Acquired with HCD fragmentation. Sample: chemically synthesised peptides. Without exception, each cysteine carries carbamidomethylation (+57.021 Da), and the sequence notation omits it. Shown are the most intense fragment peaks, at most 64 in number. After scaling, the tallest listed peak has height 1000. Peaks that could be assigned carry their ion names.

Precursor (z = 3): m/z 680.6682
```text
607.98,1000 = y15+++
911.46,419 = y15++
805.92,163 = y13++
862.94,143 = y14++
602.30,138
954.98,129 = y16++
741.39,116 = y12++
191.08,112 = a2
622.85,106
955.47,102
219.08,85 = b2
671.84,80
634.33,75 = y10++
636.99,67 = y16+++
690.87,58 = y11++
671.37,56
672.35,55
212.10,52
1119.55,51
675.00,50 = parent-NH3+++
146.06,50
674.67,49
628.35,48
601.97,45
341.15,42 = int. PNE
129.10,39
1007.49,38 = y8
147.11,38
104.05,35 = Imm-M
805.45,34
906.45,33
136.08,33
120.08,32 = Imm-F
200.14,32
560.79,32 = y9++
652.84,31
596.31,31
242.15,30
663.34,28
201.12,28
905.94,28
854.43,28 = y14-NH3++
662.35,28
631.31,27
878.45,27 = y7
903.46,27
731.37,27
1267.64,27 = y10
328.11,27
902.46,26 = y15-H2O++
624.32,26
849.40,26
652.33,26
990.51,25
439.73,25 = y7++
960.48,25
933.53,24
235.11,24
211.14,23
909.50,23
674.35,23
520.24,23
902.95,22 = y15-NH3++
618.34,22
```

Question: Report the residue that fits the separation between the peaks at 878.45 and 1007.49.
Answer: With a residue mass of 129.04, glutamate (E) matches the gap of 129.04.

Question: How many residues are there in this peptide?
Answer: Peptide length = 17 residues.

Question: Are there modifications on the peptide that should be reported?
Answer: No, nothing to report.

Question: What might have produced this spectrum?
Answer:
1) MSPNETLFLESTNKICR: firm